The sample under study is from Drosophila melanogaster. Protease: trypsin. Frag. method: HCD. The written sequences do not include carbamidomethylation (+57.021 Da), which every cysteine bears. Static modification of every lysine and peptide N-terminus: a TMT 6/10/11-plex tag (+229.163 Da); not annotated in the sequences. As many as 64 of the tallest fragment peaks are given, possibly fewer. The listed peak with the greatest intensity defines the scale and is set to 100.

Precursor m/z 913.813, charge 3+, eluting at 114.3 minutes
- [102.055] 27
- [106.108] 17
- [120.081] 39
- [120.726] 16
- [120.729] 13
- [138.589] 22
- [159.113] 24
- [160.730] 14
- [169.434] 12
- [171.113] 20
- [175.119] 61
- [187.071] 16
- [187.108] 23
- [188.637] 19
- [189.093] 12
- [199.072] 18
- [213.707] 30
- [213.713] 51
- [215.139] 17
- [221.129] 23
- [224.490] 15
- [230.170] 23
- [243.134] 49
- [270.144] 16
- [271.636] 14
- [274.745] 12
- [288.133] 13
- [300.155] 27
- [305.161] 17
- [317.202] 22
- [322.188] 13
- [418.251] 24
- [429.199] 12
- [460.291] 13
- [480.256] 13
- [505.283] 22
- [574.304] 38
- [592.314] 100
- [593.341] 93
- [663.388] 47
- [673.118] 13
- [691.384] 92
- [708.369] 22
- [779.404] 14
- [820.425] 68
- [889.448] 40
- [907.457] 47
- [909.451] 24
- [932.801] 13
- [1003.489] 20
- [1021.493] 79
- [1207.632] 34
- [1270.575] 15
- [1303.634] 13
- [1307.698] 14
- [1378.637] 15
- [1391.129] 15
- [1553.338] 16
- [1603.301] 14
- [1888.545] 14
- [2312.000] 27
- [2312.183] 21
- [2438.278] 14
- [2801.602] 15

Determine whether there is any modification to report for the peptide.
Nope.

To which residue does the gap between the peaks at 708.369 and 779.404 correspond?
The gap is 71.035, which matches alanine (A), residue mass 71.037.

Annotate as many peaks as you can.
175.119	y1
322.188	y2
480.256	y4
593.341	y5
708.369	y6
779.404	y7
1207.632	y11
317.202	b1
418.251	b2
505.283	b3
592.314	b4
691.384	b5
820.425	b6
907.457	b7
1021.493	b8
305.161	y2-17
574.304	b4-18
889.448	b7-18
1003.489	b8-18
663.388	a5
159.113	internal-SV-28
171.113	internal-GL
187.071	internal-EG
187.108	internal-SV
215.139	internal-LE-28
243.134	internal-LE
300.155	internal-LEG
429.199	internal-LEAD
102.055	imm E
120.081	imm F
230.170	whole tag

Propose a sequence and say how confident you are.
#1 STSSVESNLEGLVSVLEADLGTFR (prob. 0.99)

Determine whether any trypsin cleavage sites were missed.
The peptide contains none.

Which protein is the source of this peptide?
Nuclear cap-binding protein subunit 1 (Cbp80, Q7K4N3), residues 45 to 68.

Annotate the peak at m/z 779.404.
m/z 779.404 corresponds to y7, i.e. the last 7 residues (ADLGTFR), charge 1+.